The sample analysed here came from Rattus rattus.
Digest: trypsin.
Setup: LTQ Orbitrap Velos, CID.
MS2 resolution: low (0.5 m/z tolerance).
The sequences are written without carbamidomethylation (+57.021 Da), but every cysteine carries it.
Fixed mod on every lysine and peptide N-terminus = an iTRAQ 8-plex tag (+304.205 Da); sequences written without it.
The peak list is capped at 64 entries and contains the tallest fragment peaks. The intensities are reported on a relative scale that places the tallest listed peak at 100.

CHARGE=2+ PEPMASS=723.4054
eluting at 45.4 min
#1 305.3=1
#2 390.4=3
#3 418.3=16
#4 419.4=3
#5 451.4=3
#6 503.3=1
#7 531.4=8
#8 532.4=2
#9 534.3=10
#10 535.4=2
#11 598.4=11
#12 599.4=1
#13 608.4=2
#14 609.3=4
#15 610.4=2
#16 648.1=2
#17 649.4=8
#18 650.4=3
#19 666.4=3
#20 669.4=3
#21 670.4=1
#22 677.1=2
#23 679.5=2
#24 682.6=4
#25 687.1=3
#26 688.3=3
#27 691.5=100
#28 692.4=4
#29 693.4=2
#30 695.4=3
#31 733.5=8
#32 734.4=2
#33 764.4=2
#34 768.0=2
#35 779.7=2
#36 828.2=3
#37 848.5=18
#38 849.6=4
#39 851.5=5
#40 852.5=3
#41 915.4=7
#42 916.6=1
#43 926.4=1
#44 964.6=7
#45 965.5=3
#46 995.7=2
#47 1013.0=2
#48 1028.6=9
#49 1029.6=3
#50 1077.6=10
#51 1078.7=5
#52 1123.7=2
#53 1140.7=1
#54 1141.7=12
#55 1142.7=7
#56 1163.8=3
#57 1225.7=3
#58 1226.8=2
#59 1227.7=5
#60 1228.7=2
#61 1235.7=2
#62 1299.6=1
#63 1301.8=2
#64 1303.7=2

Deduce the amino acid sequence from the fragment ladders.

A neutral mass of 1444.796 Da follows from the precursor at m/z 723.4054 with charge 2+.

The y series goes from the C-terminus, and its starting value is water plus a proton (19.018):
y1 451.4: +432.4 = K(+304.21)
y2 598.4: +147.0 = perhaps F, or M(+15.99)
y 915.4: +317.0 = a gap that could be M + W
y 1028.6: +113.2 = L/I
Difference between MH+ and the last y ion: 417.2 = L/I with the terminal +304.21

b series, read from the N-terminus, beginning at a proton (1.007):
b1 418.3: +417.3 = L/I with the terminal +304.21
b2 531.4: +113.1 = L/I
b4 733.5: +202.1 = a gap that could be A + M, or D + S, or T + T
b5 848.5: +115.0 = D
b6 995.7: +147.2 = perhaps F, or M(+15.99)
MH+ less water exceeds the last b ion by 432.1, corresponding to K(+304.21)

Sequence with mass gaps: LL<202.1>D<147.2>K. L is written for L/I.

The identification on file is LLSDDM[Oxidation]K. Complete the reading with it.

SD weighs 202.059, for the gap of 202.1.
M[Oxidation] weighs 147.035, for the gap of 147.2.
The whole peptide comes to 1444.806 Da, against 1444.796 measured.

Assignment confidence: firm, 98%
Identified fragments: 390.4 = a(1) | 418.3 = b(1) | 419.4 = b(1) iso1 | 451.4 = y(1) | 531.4 = b(2) | 532.4 = b(2) iso1 | 598.4 = y(2) | 599.4 = y(2) iso1 | 695.4 = y(3)-H2O | 733.5 = b(4) | 734.4 = b(4) iso1 | 848.5 = b(5) | 849.6 = b(5) iso1 | 915.4 = y(5) | 916.6 = y(5) iso1 | 995.7 = b(6) | 1028.6 = y(6) | 1029.6 = y(6) iso1